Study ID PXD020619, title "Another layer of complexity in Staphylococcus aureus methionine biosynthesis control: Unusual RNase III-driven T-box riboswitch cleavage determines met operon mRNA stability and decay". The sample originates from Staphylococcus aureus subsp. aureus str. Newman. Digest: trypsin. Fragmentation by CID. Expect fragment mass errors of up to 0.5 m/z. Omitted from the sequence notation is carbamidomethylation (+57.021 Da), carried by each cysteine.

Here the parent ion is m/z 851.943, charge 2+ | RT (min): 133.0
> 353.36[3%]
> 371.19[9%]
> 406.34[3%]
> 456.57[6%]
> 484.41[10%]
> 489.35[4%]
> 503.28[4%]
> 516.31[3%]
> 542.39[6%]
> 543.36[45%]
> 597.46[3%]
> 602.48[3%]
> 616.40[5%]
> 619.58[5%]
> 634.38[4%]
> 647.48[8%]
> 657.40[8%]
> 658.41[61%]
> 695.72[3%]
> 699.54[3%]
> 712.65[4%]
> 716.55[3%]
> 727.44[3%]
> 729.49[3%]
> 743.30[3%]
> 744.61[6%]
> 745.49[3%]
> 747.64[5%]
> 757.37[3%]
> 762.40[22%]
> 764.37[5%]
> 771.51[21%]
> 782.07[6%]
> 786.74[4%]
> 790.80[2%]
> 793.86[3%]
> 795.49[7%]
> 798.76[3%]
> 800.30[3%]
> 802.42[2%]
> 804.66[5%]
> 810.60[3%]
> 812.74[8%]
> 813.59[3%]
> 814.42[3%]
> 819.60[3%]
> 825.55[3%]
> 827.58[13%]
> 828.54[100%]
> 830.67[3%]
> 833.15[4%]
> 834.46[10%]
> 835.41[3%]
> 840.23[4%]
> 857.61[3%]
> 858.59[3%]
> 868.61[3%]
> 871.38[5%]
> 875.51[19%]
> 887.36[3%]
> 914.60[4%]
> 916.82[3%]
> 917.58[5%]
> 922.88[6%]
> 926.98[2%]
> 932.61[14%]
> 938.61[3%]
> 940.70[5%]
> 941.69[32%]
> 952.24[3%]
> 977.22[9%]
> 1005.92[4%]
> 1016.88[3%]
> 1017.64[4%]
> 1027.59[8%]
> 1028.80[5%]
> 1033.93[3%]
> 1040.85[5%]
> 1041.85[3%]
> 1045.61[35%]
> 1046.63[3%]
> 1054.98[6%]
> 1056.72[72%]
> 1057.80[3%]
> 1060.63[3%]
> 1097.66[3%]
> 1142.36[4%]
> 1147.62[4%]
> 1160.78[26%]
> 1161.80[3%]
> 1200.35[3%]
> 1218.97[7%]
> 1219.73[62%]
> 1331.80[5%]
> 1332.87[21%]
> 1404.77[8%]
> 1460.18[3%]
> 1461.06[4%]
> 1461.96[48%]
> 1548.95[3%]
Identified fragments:
y5 543.36
y6 658.41
y7 771.51
y8 828.54
y9 941.69
y10 1056.72
y11 1219.73
y12 1332.87
y13 1461.96
b3 371.19
b4 484.41
b5 647.48
b6 762.40
b7 875.51
b8 932.61
b9 1045.61
b10 1160.78
b12 1404.77
b14 1548.95
y8-H2O 810.60
b3-H2O 353.36
b6-H2O 744.61
b7-H2O 857.61
b7-NH3 858.59
b8-H2O 914.60
b9-H2O 1027.59
b9 M+1 1046.63
y10 M+1 1057.80
b10 M+1 1161.80
Candidate sequences:
1) LQELYDLGIDPFGSK[Label:13C(6)15N(2)] (99%)
Mods: a heavy SILAC label on K15 | Formula: C72[13C]6H119N15[15N]2O25 | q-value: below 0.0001 | Order not shown by the fragments: L1-Q2, P11-F12, G13-S14